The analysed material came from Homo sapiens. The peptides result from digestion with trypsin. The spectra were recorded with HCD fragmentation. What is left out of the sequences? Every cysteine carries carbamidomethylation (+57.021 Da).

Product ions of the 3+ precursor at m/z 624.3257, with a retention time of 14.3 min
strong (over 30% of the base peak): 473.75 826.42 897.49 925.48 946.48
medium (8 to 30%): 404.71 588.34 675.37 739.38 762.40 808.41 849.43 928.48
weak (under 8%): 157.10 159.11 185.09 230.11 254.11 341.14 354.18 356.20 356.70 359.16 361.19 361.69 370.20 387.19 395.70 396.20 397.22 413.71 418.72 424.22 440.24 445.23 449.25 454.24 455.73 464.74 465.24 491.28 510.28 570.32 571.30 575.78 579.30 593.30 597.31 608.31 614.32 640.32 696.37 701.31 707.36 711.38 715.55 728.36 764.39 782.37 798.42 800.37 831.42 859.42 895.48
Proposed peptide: TQGR[Methyl]GGPASVPSSSPGTSVK (very strong)
Modifications: methylation on R4; Molecular formula: C77H131N25O29; Precursor mass error: +0.4 ppm; Explained intensity: 82%; Bond coverage: 10 of 19; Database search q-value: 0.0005; Protein: Cytoplasmic dynein 1 light intermediate chain 2 (DYNC1LI2, O43237); Residues: 394-413; Observed mass: 1869.955 Da; Order taken from the database: T1-Q2, G3-G6, P7-A8, G16-K20
Explained peaks:
* 491.28 = y(5)
* 588.34 = y(6) +P
* 675.37 = y(7) +S
* 762.40 = y(8) +S
* 849.43 = y(9) +S
* 946.48 = y(10) +P
* 473.75 = y(10)++
* 230.11 = b(2) +TQ
* 571.30 = b(6)
* 739.38 = b(8) +PA
* 370.20 = b(8)++
* 826.42 = b(9) +S
* 413.71 = b(9)++
* 925.48 = b(10) +V
* 570.32 = y(6)-H2O
* 831.42 = y(9)-H2O
* 928.48 = y(10)-H2O
* 464.74 = y(10)-H2O++
* 361.19 = b(8)-H2O++
* 808.41 = b(9)-H2O
* 404.71 = b(9)-H2O++
* 454.24 = b(10)-H2O++
* 798.42 = a(9)
* 897.49 = a(10)
* 157.10 = PS-CO internal
* 185.09 = PS internal
* 359.16 = PSSS internal
* 465.24 = y(10)-H2O++ isotope